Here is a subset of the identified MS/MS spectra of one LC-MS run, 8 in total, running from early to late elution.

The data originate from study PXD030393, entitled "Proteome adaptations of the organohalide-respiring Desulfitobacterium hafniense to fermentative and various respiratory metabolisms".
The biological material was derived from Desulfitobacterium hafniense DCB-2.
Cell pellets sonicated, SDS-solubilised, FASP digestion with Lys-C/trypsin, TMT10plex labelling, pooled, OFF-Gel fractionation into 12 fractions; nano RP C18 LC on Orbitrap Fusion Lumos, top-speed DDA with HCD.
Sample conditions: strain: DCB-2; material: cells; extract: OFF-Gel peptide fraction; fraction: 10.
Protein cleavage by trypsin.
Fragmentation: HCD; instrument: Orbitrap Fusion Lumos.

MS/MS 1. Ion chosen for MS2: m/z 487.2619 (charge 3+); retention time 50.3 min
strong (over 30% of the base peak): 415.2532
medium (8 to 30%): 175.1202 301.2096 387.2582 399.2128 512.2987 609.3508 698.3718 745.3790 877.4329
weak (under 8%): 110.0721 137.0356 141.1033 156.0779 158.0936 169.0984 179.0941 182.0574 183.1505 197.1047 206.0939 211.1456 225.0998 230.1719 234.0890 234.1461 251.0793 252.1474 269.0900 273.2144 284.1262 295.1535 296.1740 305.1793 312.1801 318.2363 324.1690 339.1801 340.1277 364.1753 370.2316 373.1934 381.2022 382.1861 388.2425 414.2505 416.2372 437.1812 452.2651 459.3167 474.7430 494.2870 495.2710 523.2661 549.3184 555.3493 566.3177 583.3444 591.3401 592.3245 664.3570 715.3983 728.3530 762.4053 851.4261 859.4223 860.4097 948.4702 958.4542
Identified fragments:
- y1 +R, 175.1202
- y2 +H, 312.1801
- y3 +S, 399.2128
- y5 +PL, 609.3508
- y5^2, 305.1793
- y6 +H(+15.99), 762.4053
- y7 +D, 877.4329
- y9^2 +PA, 523.2661
- b1 +(+229.16)-A, 301.2096
- b2 +N, 415.2532
- b4 +PA, 583.3444
- b5 +D, 698.3718
- b6 +H(+15.99), 851.4261
- b7^2 +P, 474.7430
- y1-17, 158.0936
- y2-17, 295.1535
- y3-18, 381.2022
- y3-17, 382.1861
- y4-18, 494.2870
- y5-18, 591.3401
- y5-17, 592.3245
- y5-18^2, 296.1740
- y6-17, 745.3790
- y6-17^2, 373.1934
- y7-18, 859.4223
- y7-17, 860.4097
- b4-17, 566.3177
- a1, 273.2144
- a2, 387.2582
- a4, 555.3493
- internal PA-28, 141.1033
- internal PA, 169.0984
- internal PL-28, 183.1505
- internal SH-28, 197.1047
- internal PL, 211.1456
- internal SH, 225.0998
- internal DH(+15.99), 269.0900
- internal PAD, 284.1262
- internal ADH(+15.99), 340.1277
- internal PADH(+15.99), 437.1812
- H immonium, 110.0721
- whole tag, 230.1719
Ranking:
1) (+229.16)-ANPADH(+15.99)PLSHR (confidence 90%)
Modified residues: a TMT 6/10/11-plex tag on the N-terminus and oxidation on H6
Molecular formula: C59[13C]4H99N20[15N]O19
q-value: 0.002
From protein: Ni/Fe-hydrogenase, b-type cytochrome subunit (Dhaf_2741, B8FWF5)

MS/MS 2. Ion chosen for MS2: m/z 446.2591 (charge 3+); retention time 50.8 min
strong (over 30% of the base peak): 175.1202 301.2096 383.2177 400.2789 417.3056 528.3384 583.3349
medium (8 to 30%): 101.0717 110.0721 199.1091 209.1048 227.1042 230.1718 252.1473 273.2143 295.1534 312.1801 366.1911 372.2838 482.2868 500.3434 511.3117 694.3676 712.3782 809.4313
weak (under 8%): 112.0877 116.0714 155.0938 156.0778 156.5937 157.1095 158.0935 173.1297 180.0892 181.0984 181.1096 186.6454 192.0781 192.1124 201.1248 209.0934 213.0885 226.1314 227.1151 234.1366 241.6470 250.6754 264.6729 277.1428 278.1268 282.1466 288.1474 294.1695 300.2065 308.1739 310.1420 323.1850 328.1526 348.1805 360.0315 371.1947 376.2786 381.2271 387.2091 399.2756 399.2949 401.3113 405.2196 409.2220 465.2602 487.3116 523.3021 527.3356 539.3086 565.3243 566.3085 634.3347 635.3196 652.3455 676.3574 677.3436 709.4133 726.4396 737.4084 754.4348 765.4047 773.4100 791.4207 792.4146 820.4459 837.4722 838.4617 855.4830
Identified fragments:
- y1 +R, 175.1202
- y2 +H, 312.1801
- y2^2, 156.5937
- y3 +A, 383.2177
- y3^2, 192.1124
- y4 +V, 482.2868
- y4^2, 241.6470
- y5 +T, 583.3349
- y6 +E, 712.3782
- y7 +P, 809.4313
- y7^2, 405.2196
- b1 +(+229.16)-A, 301.2096
- b2 +V, 400.2789
- b3 +Q, 528.3384
- b5 +PE, 754.4348
- b6 +T, 855.4830
- y1-18, 157.1095
- y1-17, 158.0935
- y2-18, 294.1695
- y2-17, 295.1534
- y3-17, 366.1911
- y4-17, 465.2602
- y5-18, 565.3243
- y5-17, 566.3085
- y6-18, 694.3676
- y6-17^2, 348.1805
- y7-18, 791.4207
- b3-17, 511.3117
- b5-17, 737.4084
- b6-18, 837.4722
- b6-17, 838.4617
- a1, 273.2143
- a2, 372.2838
- a3, 500.3434
- a5, 726.4396
- internal TV-28, 173.1297
- internal AH-28, 181.1096
- internal PE-28, 199.1091
- internal TV, 201.1248
- internal PE-18, 209.0934
- internal AH, 209.1048
- internal PE, 227.1042
- internal VAH, 308.1739
- internal PET-18, 310.1420
- internal PET, 328.1526
- internal TVAH, 409.2220
- internal PETVAH, 635.3196
- Q immonium, 101.0717
- H immonium, 110.0721
- R-17 immonium, 112.0877
- whole tag, 230.1718
Ranking:
1) (+229.16)-AVQPETVAHR (confidence 99%)
Modified residues: a TMT 6/10/11-plex tag on the N-terminus
Molecular formula: C55[13C]4H98N17[15N]O17
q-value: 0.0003
From protein: Putative regulatory protein Dhaf_3895 (Dhaf_3895, B8FSC3)
Cleavage: one end was not made by the enzyme

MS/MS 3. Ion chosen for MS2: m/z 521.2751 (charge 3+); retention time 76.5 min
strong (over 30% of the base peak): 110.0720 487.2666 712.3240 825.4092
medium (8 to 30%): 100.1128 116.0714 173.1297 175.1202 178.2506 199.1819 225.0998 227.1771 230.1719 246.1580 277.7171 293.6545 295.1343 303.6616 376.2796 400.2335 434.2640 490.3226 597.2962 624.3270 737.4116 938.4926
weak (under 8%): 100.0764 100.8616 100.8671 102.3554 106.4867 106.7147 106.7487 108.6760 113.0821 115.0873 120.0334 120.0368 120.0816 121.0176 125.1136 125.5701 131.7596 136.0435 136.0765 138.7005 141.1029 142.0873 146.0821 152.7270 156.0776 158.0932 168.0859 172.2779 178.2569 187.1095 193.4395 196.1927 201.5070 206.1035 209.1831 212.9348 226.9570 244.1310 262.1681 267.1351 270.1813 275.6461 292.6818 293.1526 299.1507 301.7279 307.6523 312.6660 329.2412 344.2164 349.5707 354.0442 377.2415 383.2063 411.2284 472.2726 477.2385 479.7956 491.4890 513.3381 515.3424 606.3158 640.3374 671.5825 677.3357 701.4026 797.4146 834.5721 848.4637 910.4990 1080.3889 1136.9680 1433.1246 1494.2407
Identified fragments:
- y1 +R, 175.1202
- y3 +PQ, 400.2335
- y4 +S, 487.2666
- y5 +H, 624.3270
- y5^2, 312.6660
- y6 +I, 737.4116
- b1 +(+229.16)-F, 377.2415
- b2 +G, 434.2640
- b3 +M(+31.99), 597.2962
- b4 +D, 712.3240
- b5 +L, 825.4092
- b6 +I, 938.4926
- y1-17, 158.0932
- y3-17, 383.2063
- y5-18, 606.3158
- y5-18^2, 303.6616
- a5, 797.4146
- a6, 910.4990
- internal LI-28, 199.1819
- internal HS, 225.0998
- internal LI, 227.1771
- H immonium, 110.0720
- F immonium, 120.0816
- whole tag, 230.1719
Ranking:
1) (+229.16)-FGM(+31.99)DLIHSPQR (confidence 90%)
Modified residues: a TMT 6/10/11-plex tag on the N-terminus and dioxidation on M3
Molecular formula: C65[13C]4H109N18[15N]O20S
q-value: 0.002
From protein: Formate dehydrogenase, alpha subunit (Dhaf_1398, B8FNS9)

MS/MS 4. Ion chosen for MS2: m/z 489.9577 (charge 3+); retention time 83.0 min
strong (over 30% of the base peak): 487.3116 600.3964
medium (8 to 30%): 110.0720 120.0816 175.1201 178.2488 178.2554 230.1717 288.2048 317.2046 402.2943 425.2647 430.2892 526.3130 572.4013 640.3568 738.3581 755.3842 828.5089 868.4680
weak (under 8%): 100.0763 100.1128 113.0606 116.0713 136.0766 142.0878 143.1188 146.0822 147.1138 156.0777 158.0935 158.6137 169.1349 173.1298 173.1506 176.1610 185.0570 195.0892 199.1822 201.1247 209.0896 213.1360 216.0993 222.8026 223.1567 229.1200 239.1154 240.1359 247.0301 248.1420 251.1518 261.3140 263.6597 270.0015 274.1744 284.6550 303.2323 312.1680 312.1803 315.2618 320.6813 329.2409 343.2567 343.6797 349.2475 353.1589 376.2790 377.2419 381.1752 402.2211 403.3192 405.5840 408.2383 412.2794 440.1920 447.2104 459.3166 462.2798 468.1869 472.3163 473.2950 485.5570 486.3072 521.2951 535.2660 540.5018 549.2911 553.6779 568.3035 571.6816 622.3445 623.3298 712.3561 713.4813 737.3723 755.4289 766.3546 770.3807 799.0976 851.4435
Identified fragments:
- y1 +R, 175.1201
- y2 +L, 288.2048
- y3 +H, 425.2647
- y3^2, 213.1360
- y4 +T, 526.3130
- y4^2, 263.6597
- y5 +N, 640.3568
- y5^2, 320.6813
- y6 +D, 755.3842
- y7 +L, 868.4680
- b1 +(+229.16)-S, 317.2046
- b2 +L, 430.2892
- b3 +G, 487.3116
- b4 +L, 600.3964
- b5 +L, 713.4813
- b6 +D, 828.5089
- y1-17, 158.0935
- y3-17, 408.2383
- y5-18, 622.3445
- y5-17, 623.3298
- y5-17^2, 312.1680
- y6-18, 737.3723
- y6-17, 738.3581
- y7-17, 851.4435
- b2-18, 412.2794
- a2, 402.2943
- a3, 459.3166
- a4, 572.4013
- internal LD-28, 201.1247
- internal NT, 216.0993
- internal HL-28, 223.1567
- internal LD, 229.1200
- internal TH, 239.1154
- internal HL, 251.1518
- internal NTH, 353.1589
- internal DNTH, 468.1869
- H immonium, 110.0720
- whole tag, 230.1717
Ranking:
1) (+229.16)-SLGLLDNTHLR (confidence 99%)
Modified residues: a TMT 6/10/11-plex tag on the N-terminus
Molecular formula: C61[13C]4H111N18[15N]O19
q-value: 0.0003
From protein: Methyltransferase type 12 (Dhaf_4464, B8FVR5)
Cleavage: one end was not made by the enzyme

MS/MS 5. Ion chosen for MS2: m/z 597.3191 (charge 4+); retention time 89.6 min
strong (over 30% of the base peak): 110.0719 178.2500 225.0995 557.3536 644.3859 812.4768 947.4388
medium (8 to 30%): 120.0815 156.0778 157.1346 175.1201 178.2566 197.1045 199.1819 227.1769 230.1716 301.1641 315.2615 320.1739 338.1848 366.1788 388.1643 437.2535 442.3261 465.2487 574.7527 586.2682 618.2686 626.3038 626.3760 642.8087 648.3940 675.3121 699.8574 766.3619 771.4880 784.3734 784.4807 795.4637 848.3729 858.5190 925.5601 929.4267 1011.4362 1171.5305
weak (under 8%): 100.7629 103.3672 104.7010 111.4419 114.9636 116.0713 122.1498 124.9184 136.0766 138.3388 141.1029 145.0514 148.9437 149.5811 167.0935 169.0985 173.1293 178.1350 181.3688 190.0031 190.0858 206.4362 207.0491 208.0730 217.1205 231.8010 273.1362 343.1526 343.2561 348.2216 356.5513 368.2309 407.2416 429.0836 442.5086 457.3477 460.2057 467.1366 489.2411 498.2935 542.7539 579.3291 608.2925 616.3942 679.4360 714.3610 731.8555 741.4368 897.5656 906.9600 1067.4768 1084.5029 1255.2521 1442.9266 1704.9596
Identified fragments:
- y1 +R, 175.1201
- y7, 848.3729
- y8 +Y, 1011.4362
- y9^2 +H, 574.7527
- y10^2 +S, 618.2686
- b1 +(+229.16)-L, 343.2561
- b2 +V, 442.3261
- b3 +D, 557.3536
- b4 +S, 644.3859
- b5 +P, 741.4368
- b6 +A, 812.4768
- b7 +I, 925.5601
- b4-18, 626.3760
- a1, 315.2615
- a4, 616.3942
- a6, 784.4807
- a7, 897.5656
- internal PA-28, 141.1029
- internal PA, 169.0985
- internal SH-28, 197.1045
- internal II-28, 199.1819
- internal SH, 225.0995
- internal II, 227.1769
- internal LSH-18, 320.1739
- internal LSH, 338.1848
- internal SHY, 388.1643
- H immonium, 110.0719
- Y immonium, 136.0766
- whole tag, 230.1716
Ranking:
1) (+229.16)-LVDSPAIILSHYGTHSM(+31.99)QR (confidence 90%)
Modified residues: a TMT 6/10/11-plex tag on the N-terminus and dioxidation on M17
Molecular formula: C101[13C]4H169N28[15N]O32S
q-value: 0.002
From protein: Chaperone protein HtpG (htpG, Q24VT7)

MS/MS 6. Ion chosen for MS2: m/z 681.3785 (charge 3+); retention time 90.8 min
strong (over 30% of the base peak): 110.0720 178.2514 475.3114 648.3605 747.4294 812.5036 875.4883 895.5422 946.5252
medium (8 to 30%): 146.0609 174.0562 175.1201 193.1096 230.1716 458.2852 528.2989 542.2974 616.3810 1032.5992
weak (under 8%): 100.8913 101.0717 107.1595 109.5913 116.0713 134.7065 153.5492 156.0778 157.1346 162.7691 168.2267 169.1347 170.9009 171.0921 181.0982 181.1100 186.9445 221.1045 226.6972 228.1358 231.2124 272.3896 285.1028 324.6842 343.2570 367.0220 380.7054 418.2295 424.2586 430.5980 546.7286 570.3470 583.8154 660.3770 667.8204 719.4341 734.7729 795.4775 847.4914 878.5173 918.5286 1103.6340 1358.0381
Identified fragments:
- y1 +R, 175.1201
- y5, 616.3810
- y7 +PV, 812.5036
- b1 +(+229.16)-I, 343.2570
- b2 +D, 458.2852
- b3 +W(+3.99), 648.3605
- b4 +V, 747.4294
- b5 +Q, 875.4883
- b6 +A, 946.5252
- b7^2 +H, 542.2974
- y7-17, 795.4775
- y8-64, 895.5422
- y9-64, 1032.5992
- y10-64, 1103.6340
- a4, 719.4341
- a5, 847.4914
- a6, 918.5286
- internal VQ, 228.1358
- internal HM(+15.99), 285.1028
- internal PVLN, 424.2586
- Q immonium, 101.0717
- H immonium, 110.0720
- whole tag, 230.1716
Ranking:
1) (+229.16)-IDW(+3.99)VQAHM(+15.99)PVLNTLR (confidence 90%)
Modified residues: a TMT 6/10/11-plex tag on the N-terminus, oxidation to kynurenine on W3 and oxidation on M8
Molecular formula: C88[13C]4H149N24[15N]O25S
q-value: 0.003
From protein: Adenosylhomocysteinase (ahcY, B8G010)

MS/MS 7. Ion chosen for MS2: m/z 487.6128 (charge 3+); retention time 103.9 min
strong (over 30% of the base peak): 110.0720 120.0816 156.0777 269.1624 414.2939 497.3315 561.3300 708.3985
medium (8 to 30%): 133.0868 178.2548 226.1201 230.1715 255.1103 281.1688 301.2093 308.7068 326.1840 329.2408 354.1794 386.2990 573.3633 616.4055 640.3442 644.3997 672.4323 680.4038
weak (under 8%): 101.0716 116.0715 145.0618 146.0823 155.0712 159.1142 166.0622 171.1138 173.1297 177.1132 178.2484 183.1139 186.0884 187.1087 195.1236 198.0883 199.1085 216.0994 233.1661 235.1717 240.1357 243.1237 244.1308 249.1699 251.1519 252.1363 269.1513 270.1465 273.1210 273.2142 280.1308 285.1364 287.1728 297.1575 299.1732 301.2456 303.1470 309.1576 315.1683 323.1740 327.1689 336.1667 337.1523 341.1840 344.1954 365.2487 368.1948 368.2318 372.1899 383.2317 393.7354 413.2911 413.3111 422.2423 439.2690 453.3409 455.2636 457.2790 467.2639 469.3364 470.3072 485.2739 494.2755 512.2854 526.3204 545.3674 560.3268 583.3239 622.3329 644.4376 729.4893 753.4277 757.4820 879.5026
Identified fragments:
- y1 +H, 156.0777
- y2 +I, 269.1624
- y3 +V, 368.2318
- y4 +S, 455.2636
- y5 +G, 512.2854
- y6 +A, 583.3239
- y7 +G, 640.3442
- y8 +L, 753.4277
- b1 +(+229.16)-A, 301.2093
- b2 +L, 414.2939
- b3 +M(+15.99), 561.3300
- b4 +F, 708.3985
- y2-18, 251.1519
- y5-18, 494.2755
- y7-18, 622.3329
- b3-64, 497.3315
- b4-64, 644.3997
- b5-64, 757.4820
- a1, 273.2142
- a2, 386.2990
- a4, 680.4038
- internal GS, 145.0618
- internal SV-28, 159.1142
- internal LG, 171.1138
- internal GAG, 186.0884
- internal SV, 187.1087
- internal AGS-18, 198.0883
- internal AGS, 216.0994
- internal GSV-18, 226.1201
- internal GSV, 244.1308
- internal GAGS, 273.1210
- internal LGAG, 299.1732
- internal AGSV, 315.1683
- H immonium, 110.0720
- F immonium, 120.0816
- whole tag, 230.1715
Ranking:
1) (+229.16)-ALM(+15.99)FLGAGSVIH (confidence 99%)
Modified residues: a TMT 6/10/11-plex tag on the N-terminus and oxidation on M3
Molecular formula: C64[13C]4H110N15[15N]O17S
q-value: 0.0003
From protein: Proton-translocating NADH-quinone oxidoreductase, chain L (Dhaf_3743, B8FRJ9)
Cleavage: one end was not made by the enzyme

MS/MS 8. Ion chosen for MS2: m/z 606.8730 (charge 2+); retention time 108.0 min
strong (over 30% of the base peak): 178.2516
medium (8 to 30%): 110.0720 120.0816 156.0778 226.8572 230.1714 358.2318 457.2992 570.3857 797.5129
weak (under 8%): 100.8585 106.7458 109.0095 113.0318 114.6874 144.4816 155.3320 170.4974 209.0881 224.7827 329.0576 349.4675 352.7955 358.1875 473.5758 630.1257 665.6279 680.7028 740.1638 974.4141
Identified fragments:
- y1 +H, 156.0778
- b1 +(+229.16)-Q, 358.2318
- b2 +V, 457.2992
- b3 +I, 570.3857
- b5 +LN, 797.5129
- H immonium, 110.0720
- F immonium, 120.0816
- whole tag, 230.1714
Ranking:
1) (+229.16)-QVILNLFH (confidence 98%)
Modified residues: a TMT 6/10/11-plex tag on the N-terminus
Molecular formula: C55[13C]4H94N13[15N]O13
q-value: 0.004
From protein: histidine kinase (Dhaf_1006, B8FYH9)
Cleavage: one end was not made by the enzyme